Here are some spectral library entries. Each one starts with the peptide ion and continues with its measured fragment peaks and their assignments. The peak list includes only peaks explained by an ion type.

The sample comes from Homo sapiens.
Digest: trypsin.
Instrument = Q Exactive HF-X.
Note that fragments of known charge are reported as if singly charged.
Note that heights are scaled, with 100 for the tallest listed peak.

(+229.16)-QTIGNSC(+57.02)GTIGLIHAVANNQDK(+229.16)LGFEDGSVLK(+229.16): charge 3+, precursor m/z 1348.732
110.072=26 <H immonium>
209.104=7 <internal HA>
230.171=100 <cleaved tag>
251.151=3 <internal IH>
308.173=4 <internal HAV>
322.188=4 <internal IHA>
330.235=17 <a1>
358.230=43 <b1>
376.277=60 <y1>
415.252=6 <y6-H2O 2+>
421.257=3 <internal GLIH>
431.283=6 <a2>
441.267=5 <b2-H2O>
459.278=40 <b2>
489.361=28 <y2>
544.367=10 <a3>
554.352=5 <b3-H2O>
572.362=27 <b3>
588.430=8 <y3>
629.383=11 <b4>
675.464=5 <y4>
715.433=3 <a5>
732.484=67 <y5>
743.428=18 <b5>
830.458=12 <b6>
847.512=12 <y6>
962.495=4 <a7>
976.555=6 <y7>
990.492=8 <b7>
1047.511=6 <b8>
1120.565=5 <a9>
1123.626=5 <y8>
1130.546=9 <b9-H2O>
1148.560=23 <b9>
1162.633=3 <y9-H2O>
1180.647=29 <y9>
1182.155=7 <y18 2+>
1233.650=3 <a10>
1243.632=9 <b10-H2O>
1261.643=14 <b10>
1293.731=10 <y10>
1300.653=5 <b11-H2O>
1318.665=22 <b11>
1403.757=3 <a12>
1431.752=23 <b12>
1526.815=2 <b13-H2O>
1544.833=19 <b13>
1650.990=48 <y11>
1653.899=3 <a14>
1664.880=3 <b14-NH3>
1681.893=30 <b14>
1752.932=16 <b15>
1766.013=5 <y12>
1852.000=12 <b16>
1894.073=3 <y13>
2008.121=6 <y14>
2037.078=5 <b18>
2122.158=7 <y15>
2193.198=16 <y16>
2292.273=8 <y17>
2346.270=3 <y18-NH3>
2394.209=7 <b21>
2483.344=5 <y19-NH3>
2500.363=18 <y19>
2613.450=6 <y20>
2751.471=5 <b22>
2783.557=8 <y22>
3295.691=4 <b27-NH3>
3669.918=3 <y31-NH3>
4044.190=64 <p>
Conf.: near certain